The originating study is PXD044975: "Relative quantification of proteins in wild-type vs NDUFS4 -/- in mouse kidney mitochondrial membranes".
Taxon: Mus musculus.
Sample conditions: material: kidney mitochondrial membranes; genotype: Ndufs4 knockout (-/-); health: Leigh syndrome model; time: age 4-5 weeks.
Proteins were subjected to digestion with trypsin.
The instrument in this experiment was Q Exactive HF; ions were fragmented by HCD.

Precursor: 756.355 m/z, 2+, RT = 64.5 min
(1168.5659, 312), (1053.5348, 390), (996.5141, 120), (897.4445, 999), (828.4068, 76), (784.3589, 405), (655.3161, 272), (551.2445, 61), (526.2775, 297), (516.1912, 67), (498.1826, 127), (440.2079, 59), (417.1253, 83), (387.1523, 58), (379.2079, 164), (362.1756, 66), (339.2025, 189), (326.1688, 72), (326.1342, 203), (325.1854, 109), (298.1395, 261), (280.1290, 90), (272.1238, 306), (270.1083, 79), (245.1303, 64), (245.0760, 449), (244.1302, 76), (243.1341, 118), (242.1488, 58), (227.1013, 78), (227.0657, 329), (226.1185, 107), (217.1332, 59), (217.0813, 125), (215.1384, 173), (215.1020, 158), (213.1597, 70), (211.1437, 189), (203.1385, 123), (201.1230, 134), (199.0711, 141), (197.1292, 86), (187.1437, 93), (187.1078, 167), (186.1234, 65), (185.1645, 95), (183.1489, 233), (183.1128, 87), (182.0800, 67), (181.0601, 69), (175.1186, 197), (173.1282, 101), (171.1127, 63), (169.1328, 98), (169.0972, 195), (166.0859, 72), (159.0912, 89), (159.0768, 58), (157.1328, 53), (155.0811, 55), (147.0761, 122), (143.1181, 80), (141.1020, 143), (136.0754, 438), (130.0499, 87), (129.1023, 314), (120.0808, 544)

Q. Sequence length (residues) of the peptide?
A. Length: 13 residues.

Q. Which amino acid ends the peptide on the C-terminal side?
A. R, that is, arginine.

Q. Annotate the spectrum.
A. {"120.0808": "imm. F", "175.1186": "y1", "185.1645": "int VL-28", "187.1078": "int DV-28", "213.1597": "int VL", "215.1020": "int DV", "215.1384": "int LE-28", "217.0813": "a2", "227.0657": "b2-18", "243.1341": "int LE", "245.0760": "b2", "272.1238": "int VDG", "326.1342": "b3-18", "379.2079": "y3", "387.1523": "int DVDG", "498.1826": "b5-18", "516.1912": "b5", "526.2775": "y4", "655.3161": "y5", "784.3589": "y6", "897.4445": "y7", "996.5141": "y8", "1053.5348": "y9", "1168.5659": "y10"}

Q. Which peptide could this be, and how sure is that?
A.
1. EDVDGVLEEFGFR | very high

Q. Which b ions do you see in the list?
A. b2 and b5.